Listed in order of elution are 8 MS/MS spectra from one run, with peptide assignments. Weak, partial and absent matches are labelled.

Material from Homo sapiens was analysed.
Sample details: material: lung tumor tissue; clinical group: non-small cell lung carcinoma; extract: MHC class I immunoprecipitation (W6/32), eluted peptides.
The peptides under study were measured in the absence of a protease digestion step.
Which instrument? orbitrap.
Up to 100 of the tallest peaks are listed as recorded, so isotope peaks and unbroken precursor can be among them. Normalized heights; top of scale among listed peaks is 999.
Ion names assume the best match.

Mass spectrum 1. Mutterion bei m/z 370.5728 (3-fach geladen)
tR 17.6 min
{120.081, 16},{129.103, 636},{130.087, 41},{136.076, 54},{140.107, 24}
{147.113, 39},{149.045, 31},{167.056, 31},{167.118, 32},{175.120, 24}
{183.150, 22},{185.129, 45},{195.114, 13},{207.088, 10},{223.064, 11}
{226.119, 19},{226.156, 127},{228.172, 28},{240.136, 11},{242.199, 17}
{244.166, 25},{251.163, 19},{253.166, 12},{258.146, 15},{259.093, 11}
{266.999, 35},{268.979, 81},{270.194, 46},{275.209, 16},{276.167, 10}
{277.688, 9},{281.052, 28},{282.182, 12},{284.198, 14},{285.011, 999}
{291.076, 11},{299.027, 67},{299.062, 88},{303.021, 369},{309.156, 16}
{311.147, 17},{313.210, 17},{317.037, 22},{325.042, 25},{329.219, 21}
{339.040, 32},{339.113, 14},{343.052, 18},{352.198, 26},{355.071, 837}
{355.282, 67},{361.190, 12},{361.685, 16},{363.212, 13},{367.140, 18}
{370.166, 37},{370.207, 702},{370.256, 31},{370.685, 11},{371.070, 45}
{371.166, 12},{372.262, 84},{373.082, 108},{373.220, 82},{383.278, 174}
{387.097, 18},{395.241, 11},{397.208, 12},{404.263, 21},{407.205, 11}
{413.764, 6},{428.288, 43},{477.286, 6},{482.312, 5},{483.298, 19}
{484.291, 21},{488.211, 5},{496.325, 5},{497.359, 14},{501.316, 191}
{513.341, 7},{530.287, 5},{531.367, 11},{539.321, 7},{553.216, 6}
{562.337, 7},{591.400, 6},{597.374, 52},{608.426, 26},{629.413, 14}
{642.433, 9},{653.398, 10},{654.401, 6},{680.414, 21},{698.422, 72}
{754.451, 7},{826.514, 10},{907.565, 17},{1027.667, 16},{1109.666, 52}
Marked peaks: 129.103 (y1-H2O) | 130.087 (y1-NH3) | 147.113 (y1) | 240.136 (b2-H2O) | 258.146 (b2) | 275.209 (y2) | 313.210 (y6-NH3++) | 372.262 (y3) | 482.312 (b9++) | 642.433 (y6)
Putative peptide: KEPLKAAPKK
Reliability: 0.85
Formula: C51H92N14O13 | Precursor mass error: -0.2 ppm | Bond coverage: 5 of 9 | Source protein: Protein timeless homolog (TIMELESS, Q9UNS1) | Protein positions: 1158-1167 | Taxon: Homo sapiens

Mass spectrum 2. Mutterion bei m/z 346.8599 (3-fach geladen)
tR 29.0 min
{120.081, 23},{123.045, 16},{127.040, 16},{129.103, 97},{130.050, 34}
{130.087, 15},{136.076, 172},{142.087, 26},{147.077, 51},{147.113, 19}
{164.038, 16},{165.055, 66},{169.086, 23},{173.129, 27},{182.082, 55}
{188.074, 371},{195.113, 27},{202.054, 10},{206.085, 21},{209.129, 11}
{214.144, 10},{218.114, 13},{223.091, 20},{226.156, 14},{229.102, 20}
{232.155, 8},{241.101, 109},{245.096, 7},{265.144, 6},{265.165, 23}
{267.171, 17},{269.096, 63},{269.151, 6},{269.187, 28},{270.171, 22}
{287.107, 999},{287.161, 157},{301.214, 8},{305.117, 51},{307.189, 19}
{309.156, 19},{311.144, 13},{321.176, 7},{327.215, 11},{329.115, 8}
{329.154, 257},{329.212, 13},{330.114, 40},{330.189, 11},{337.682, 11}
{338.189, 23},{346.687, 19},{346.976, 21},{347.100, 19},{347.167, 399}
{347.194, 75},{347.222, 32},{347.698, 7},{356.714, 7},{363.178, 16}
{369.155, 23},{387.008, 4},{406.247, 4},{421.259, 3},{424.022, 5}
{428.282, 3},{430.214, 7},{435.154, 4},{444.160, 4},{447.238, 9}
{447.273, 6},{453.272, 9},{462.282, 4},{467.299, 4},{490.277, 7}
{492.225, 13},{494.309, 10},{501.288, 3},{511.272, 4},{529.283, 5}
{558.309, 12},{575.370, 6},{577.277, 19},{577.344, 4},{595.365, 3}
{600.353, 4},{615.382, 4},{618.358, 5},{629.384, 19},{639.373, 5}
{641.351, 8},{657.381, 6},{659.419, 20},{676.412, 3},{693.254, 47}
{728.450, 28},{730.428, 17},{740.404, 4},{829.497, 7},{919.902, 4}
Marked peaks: 136.076 (imm Y) | 182.082 (y1) | 209.129 (b2-NH3) | 226.156 (b2) | 430.214 (b4) | 494.309 (b5-CH4SO) | 558.309 (b5) | 629.384 (a6) | 639.373 (b6-H2O) | 657.381 (b6)
Putative peptide: KPM(+15.99)GKVVTY
Reliability: 0.90
Formula: C47H79N11O13S | Precursor mass error: -0.1 ppm | Bond coverage: 5 of 8 | Source protein: Synaptic vesicle membrane protein VAT-1 homolog (VAT1, Q99536) | Protein positions: 277-285 | Taxon: Homo sapiens

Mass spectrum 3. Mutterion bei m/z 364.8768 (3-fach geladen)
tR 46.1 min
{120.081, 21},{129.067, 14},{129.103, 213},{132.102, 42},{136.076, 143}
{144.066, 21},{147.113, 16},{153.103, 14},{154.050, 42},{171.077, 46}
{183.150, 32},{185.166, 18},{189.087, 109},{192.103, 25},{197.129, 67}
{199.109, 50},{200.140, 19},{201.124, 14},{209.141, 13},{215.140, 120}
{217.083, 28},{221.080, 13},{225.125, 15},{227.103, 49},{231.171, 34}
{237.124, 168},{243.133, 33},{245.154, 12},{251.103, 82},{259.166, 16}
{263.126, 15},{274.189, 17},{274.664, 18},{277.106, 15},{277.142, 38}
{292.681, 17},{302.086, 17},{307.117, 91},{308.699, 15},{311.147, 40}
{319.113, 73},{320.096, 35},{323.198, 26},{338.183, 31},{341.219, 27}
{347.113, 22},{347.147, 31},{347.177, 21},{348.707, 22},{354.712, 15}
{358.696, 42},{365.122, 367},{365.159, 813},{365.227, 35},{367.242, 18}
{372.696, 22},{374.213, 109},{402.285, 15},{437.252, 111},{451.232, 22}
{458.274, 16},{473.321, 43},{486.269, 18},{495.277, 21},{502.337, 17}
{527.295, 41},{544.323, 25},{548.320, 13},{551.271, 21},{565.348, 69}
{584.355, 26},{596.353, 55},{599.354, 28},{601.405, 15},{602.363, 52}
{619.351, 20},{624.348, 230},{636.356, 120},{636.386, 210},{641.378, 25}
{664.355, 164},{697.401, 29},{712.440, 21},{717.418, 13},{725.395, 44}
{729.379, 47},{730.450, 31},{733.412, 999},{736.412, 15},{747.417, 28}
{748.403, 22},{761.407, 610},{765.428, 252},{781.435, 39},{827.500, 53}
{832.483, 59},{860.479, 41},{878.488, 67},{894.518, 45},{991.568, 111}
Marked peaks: 132.102 (y1) | 199.109 (b2) | 231.171 (y2) | 697.401 (a6) | 725.395 (b6) | 781.435 (y6) | 894.518 (y7) | 991.568 (y8)
Putative peptide: TPIREQHVL
Reliability: 0.90
Formula: C48H81N15O14 | Precursor mass error: -0.2 ppm | Bond coverage: 6 of 8 | Source protein: Probable ribonuclease ZC3H12D (ZC3H12D, A2A288) | Protein positions: 145-153 | Taxon: Homo sapiens

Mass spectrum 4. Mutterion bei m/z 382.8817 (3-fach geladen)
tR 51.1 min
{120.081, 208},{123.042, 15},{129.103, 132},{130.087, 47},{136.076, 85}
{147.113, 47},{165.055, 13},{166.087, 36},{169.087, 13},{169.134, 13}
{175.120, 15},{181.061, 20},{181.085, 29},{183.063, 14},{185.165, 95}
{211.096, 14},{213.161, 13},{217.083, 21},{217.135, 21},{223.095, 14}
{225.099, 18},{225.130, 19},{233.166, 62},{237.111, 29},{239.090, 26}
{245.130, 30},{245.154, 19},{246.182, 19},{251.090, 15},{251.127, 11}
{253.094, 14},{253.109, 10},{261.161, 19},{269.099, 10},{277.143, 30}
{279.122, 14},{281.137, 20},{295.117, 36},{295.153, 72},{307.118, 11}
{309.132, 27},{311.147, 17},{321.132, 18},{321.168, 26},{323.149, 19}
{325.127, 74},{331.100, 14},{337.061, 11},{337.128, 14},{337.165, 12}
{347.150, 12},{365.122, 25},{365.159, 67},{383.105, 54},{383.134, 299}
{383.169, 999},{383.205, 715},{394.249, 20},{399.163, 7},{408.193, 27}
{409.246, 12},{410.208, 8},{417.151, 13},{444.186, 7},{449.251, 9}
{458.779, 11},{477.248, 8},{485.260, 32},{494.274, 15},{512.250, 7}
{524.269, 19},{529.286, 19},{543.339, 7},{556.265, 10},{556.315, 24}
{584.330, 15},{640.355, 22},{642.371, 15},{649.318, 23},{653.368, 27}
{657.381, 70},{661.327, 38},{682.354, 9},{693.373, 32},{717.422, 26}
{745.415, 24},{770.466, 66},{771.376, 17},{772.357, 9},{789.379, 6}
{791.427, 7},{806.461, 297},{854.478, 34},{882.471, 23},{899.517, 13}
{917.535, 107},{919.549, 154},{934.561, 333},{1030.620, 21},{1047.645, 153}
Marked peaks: 120.081 (imm F) | 129.103 (y1-H2O) | 130.087 (y1-NH3) | 136.076 (imm Y) | 147.113 (y1) | 246.182 (y2) | 409.246 (y3) | 477.248 (b4-NH3) | 494.274 (b4) | 556.315 (y4) | 653.368 (y5)
Putative peptide: KLDHPFYVK
Reliability: 0.90
Formula: C56H83N13O13 | Precursor mass error: -0.1 ppm | Bond coverage: 5 of 8 | Source protein: HMG box-containing protein 1 (HBP1, O60381) | Protein positions: 297-305 | Taxon: Homo sapiens

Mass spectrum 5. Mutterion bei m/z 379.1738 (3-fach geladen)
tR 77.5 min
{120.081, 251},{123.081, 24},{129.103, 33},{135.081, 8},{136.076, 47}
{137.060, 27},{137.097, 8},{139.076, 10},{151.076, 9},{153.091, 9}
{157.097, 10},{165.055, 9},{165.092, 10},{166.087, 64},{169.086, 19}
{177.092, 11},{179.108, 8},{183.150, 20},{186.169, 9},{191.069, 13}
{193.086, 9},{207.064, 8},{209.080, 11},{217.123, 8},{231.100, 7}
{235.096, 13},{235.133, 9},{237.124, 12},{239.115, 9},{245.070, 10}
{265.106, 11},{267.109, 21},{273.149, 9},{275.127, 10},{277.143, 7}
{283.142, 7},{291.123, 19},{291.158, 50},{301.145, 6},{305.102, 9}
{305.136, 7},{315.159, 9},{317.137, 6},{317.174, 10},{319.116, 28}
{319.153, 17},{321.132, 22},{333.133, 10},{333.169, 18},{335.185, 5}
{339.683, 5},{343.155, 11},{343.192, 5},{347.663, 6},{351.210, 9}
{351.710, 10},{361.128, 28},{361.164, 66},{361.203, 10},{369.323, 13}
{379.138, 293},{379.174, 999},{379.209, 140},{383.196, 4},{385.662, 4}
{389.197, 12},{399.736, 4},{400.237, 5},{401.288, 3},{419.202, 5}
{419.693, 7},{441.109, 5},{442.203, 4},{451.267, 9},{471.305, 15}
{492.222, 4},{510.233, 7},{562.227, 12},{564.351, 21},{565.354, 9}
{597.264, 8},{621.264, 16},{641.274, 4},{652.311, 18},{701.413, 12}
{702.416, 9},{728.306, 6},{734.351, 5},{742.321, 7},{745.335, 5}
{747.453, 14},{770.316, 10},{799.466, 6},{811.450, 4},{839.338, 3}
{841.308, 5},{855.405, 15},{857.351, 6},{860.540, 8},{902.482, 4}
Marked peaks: 120.081 (imm F) | 166.087 (y1) | 239.115 (a2) | 267.109 (b2) | 379.174 (precursor+++) | 385.662 (b6++) | 442.203 (b7++) | 492.222 (b4-H2O) | 510.233 (b4) | 641.274 (b5) | 742.321 (a6) | 770.316 (b6)
Putative peptide: HEKDMELSF
Reliability: 0.99
Formula: C49H74N12O17S | Precursor mass error: -1.7 ppm | Bond coverage: 6 of 8

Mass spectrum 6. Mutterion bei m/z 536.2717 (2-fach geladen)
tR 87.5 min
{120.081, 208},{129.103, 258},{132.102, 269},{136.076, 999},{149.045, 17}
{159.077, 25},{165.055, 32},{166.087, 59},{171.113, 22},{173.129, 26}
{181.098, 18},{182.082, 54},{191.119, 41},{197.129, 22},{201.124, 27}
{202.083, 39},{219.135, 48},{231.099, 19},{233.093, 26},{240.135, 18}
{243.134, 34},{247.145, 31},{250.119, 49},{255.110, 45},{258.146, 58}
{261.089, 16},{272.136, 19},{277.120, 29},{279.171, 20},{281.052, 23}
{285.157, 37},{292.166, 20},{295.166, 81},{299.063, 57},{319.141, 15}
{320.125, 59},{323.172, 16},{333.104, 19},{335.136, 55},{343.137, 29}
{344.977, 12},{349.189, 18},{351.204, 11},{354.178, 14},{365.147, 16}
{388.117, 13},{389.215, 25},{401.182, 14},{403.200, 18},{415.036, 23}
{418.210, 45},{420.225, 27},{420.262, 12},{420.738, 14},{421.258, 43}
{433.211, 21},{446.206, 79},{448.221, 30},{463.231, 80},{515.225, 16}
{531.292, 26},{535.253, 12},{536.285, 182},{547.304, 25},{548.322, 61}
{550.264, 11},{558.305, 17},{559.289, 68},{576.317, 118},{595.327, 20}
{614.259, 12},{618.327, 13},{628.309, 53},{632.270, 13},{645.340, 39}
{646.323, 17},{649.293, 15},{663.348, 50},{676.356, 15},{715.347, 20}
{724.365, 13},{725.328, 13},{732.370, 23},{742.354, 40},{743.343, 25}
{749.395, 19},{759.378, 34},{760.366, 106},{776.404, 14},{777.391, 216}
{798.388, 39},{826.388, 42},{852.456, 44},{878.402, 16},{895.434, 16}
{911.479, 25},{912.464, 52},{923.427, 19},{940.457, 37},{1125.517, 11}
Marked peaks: 132.102 (y1) | 136.076 (imm Y) | 173.129 (internal-LS-CO) | 201.124 (internal-LS) | 202.083 (internal-SN) | 285.157 (internal-GNL) | 292.166 (b2) | 295.166 (y2) | 323.172 (b6-H2O++) | 335.136 (internal-YGN) | 349.189 (b3) | 365.147 (internal-SNY) | 446.206 (b4-NH3) | 448.221 (internal-YGNL) | 463.231 (b4) | 548.322 (a5) | 558.305 (b5-H2O) | 559.289 (b5-NH3) | 576.317 (b5) | 645.340 (b6-H2O) | 646.323 (b6-NH3) | 663.348 (b6) | 749.395 (a7) | 759.378 (b7-H2O) | 760.366 (b7-NH3) | 777.391 (b7) | 912.464 (a8) | 923.427 (b8-NH3) | 940.457 (b8)
Putative peptide: KYGNLSNYL
Reliability: 0.90
Formula: C49H74N12O15 | Precursor mass error: -10.1 ppm | Bond coverage: 7 of 8

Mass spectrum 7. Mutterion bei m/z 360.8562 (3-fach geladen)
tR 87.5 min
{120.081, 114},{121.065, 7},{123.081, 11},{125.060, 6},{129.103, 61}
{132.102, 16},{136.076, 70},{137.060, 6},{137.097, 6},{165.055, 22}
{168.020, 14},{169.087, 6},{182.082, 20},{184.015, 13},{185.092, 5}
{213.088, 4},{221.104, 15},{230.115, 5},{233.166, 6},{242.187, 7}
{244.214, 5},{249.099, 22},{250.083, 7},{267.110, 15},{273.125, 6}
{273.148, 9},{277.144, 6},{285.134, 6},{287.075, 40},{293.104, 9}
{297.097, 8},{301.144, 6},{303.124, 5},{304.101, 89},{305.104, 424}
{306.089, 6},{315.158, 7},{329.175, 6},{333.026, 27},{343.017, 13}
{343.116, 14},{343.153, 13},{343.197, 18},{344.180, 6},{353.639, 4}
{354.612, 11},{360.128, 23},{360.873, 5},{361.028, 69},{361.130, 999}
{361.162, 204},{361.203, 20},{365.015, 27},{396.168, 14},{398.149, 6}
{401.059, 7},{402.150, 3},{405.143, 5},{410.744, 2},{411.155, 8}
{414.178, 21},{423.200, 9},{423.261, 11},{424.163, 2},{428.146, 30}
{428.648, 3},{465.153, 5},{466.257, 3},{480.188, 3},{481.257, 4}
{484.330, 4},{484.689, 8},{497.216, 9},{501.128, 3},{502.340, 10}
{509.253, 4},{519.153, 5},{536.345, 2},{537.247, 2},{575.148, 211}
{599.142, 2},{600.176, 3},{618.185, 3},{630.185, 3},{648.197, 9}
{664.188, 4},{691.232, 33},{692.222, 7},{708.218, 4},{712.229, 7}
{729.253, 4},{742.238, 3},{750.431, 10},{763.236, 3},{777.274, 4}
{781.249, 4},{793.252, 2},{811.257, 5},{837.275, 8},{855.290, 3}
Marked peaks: 120.081 (imm F) | 136.076 (imm Y) | 182.082 (y1) | 398.149 (b3) | 410.744 (y6++) | 423.261 (y3) | 466.257 (y7-H2O++) | 536.345 (y4)
Putative peptide: MEHFIKLY
Reliability: 0.60

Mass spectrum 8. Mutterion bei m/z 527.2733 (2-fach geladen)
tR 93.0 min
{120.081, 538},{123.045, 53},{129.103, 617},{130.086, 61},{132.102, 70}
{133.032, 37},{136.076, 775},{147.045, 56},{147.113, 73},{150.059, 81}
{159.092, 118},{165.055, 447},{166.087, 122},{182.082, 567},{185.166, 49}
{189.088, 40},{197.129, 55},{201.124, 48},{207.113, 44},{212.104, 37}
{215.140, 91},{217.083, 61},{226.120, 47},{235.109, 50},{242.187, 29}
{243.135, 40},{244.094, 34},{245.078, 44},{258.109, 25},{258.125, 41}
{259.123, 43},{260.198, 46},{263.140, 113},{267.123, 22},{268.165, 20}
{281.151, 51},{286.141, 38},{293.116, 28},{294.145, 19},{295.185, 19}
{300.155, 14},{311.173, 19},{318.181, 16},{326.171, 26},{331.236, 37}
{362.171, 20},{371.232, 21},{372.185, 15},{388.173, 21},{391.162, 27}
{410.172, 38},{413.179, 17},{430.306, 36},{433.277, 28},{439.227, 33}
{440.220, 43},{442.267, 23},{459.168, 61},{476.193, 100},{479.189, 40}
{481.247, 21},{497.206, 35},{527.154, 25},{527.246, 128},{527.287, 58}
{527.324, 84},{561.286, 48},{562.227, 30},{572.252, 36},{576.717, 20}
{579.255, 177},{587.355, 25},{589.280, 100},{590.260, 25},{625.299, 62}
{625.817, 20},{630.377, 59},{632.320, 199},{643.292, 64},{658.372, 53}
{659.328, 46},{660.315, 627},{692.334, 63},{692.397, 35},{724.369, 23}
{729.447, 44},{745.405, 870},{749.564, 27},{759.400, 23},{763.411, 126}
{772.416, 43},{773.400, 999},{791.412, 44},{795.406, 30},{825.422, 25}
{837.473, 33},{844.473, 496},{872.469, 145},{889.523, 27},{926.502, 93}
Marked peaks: 136.076 (imm Y) | 182.082 (y1) | 189.088 (a2) | 217.083 (b2) | 263.140 (y2-H2O) | 281.151 (y2) | 286.141 (b5-H2O++) | 459.168 (b4-NH3) | 476.193 (b4) | 561.286 (a5) | 572.252 (b5-NH3) | 589.280 (b5) | 632.320 (a6) | 643.292 (b6-NH3) | 660.315 (b6) | 745.405 (a7) | 773.400 (b7) | 837.473 (y7) | 844.473 (a8) | 872.469 (b8)
Putative peptide: DTCRLALVY
Reliability: 0.99
Formula: C46H76N12O14S | Precursor mass error: -0.4 ppm | Bond coverage: 6 of 8 | Source protein: Protein unc-13 homolog D (UNC13D, Q70J99) | Protein positions: 665-673 | Taxon: Homo sapiens